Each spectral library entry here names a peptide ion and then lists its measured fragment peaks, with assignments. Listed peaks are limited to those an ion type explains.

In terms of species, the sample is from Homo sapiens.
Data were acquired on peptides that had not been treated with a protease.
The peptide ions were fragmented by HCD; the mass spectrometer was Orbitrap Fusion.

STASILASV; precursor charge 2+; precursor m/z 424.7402
86.0964|57 "L/I immonium"
118.0863|79 "y1"
131.0815|6 "int AS-28"
145.0972|4 "int TA-28"
157.1337|4 "int LA-28"
159.0765|19 "int AS"
161.0922|23 "a2"
171.0766|22 "b2-18"
173.0922|4 "int TA"
173.1287|8 "int SI-28"
185.1286|7 "int LA"
187.1080|14 "y2-18"
189.0872|35 "b2"
199.1807|5 "int IL-28"
201.1236|7 "int SI"
205.1185|100 "y2"
227.1756|15 "int IL"
242.1139|24 "b3-18"
254.1503|16 "int ASI-18"
258.1451|8 "y3-18"
260.1244|7 "b3"
272.1610|9 "int ASI"
276.1558|12 "y3"
296.1970|4 "int SIL-18"
314.2082|4 "int SIL"
329.1459|29 "b4-18"
347.1563|8 "b4"
371.2292|6 "y4-18"
385.2448|8 "int ASIL"
389.2398|8 "y4"
415.7351|10 "precursor-18(2+)"
442.2301|23 "b5-18"
460.2408|9 "b5"
555.3140|11 "b6-18"
573.3245|10 "b6"
626.3510|14 "b7-18"
642.3827|8 "y7-18"
644.3614|12 "b7"
660.3939|4 "y7"
713.3823|14 "b8-18"
731.3926|7 "b8"
Confidence: near certain, 99%

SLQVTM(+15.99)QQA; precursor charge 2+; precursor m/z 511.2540
84.0441|34 "Q-17 immonium"
86.0961|27 "L/I immonium"
90.0547|6 "y1"
101.0706|54 "Q immonium"
173.1282|100 "a2"
183.1126|8 "b2-18"
200.1028|11 "y2-18"
200.1391|6 "int QV-28"
201.0868|15 "y2-17"
201.1232|35 "b2"
218.1133|10 "y2"
228.1342|6 "int QV"
249.0902|12 "int TM(+15.99)"
257.1242|4 "int QQ"
276.1012|8 "int M(+15.99)Q"
311.1714|6 "b3-18"
312.1551|4 "b3-17"
328.1614|7 "y3-18"
329.1456|14 "y3-17"
329.1819|41 "b3"
346.1721|12 "y3"
377.1482|11 "int TM(+15.99)Q"
404.1599|6 "int M(+15.99)QQ"
428.2504|39 "b4"
476.1800|6 "y4-17"
476.2177|6 "int QVTM(+15.99)"
493.2073|15 "y4"
502.2469|9 "precursor-18(2+)"
502.7405|13 "precursor-17(2+)"
505.2078|12 "int TM(+15.99)QQ"
529.2983|15 "b5"
577.2292|10 "y5-17"
594.2556|40 "y5"
658.3226|8 "b6-18"
676.3320|8 "b6"
693.3240|11 "y6"
804.3886|9 "b7"
821.3828|9 "y7"
Confidence: near certain, 99%

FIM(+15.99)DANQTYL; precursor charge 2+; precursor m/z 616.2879
86.0963|17 "L/I immonium"
101.0709|5 "Q immonium"
120.0807|17 "F immonium"
132.1019|12 "y1"
136.0757|100 "Y immonium"
233.1651|21 "a2"
237.1236|11 "int TY-28"
261.1601|9 "b2"
263.0700|9 "int M(+15.99)D"
265.1186|5 "int TY"
295.1657|39 "y2"
334.1073|7 "int M(+15.99)DA"
376.1542|4 "int IM(+15.99)D"
396.2135|5 "y3"
408.1959|7 "b3"
448.1501|6 "int M(+15.99)DAN"
523.2232|9 "b4"
524.2728|5 "y4"
566.2654|4 "a5"
594.2605|18 "b5"
607.2828|17 "precursor-18(2+)"
638.3146|7 "y5"
708.3028|13 "b6"
819.3370|4 "b7-17"
836.3613|15 "b7"
919.3983|27 "b8-18"
920.3903|18 "b8-17"
937.4086|39 "b8"
1082.4633|3 "b9-18"
1083.4490|4 "b9-17"
1100.4705|10 "b9"
Confidence: near certain, 99%

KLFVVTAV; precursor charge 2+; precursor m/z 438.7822
74.0600|15 "T immonium"
84.0807|64 "K-17 immonium"
86.0963|15 "L/I immonium"
118.0862|100 "y1"
120.0807|9 "F immonium"
145.0972|14 "int TA-28"
173.0922|21 "int TA"
173.1285|3 "int VT-28"
183.1130|6 "int VT-18"
189.1235|48 "y2"
201.1235|4 "int VT"
214.1916|5 "a2"
219.1495|9 "int FV-28"
224.1761|3 "b2-18"
225.1600|3 "b2-17"
233.1650|4 "int LF-28"
242.1866|5 "b2"
247.1445|9 "int FV"
261.1602|7 "int LF"
272.1609|3 "y3-18"
290.1714|19 "y3"
335.7184|13 "b6-18(2+)"
344.7237|4 "b6(2+)"
346.2130|3 "int FVV"
360.2287|5 "int LFV"
372.2287|3 "b3-17"
380.2426|6 "b7(2+)"
389.2378|3 "y4"
389.2556|7 "b3"
429.7765|7 "precursor-18(2+)"
460.3289|8 "a4"
470.3128|3 "b4-18"
488.3234|33 "b4"
559.3977|6 "a5"
587.3924|38 "b5"
670.4291|28 "b6-18"
688.4396|45 "b6"
731.4817|4 "a7"
741.4661|9 "b7-18"
759.4765|89 "b7"
Confidence: near certain, 99%

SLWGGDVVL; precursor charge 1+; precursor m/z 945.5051
159.0918|100 "W immonium"
173.1286|17 "a2"
201.1235|7 "b2"
230.0774|17 "int GGD"
272.1245|5 "int GDV"
301.1300|6 "int WGG"
329.1459|16 "int GGDV"
387.2030|8 "b3"
416.1571|34 "int WGGD"
444.2245|7 "b4"
559.3091|4 "y6"
598.2626|10 "b6-18"
616.2728|10 "b6"
687.3457|5 "a7"
697.3301|8 "b7-18"
715.3408|25 "b7"
745.3871|5 "y7"
814.4088|22 "b8"
Confidence: near certain, 99%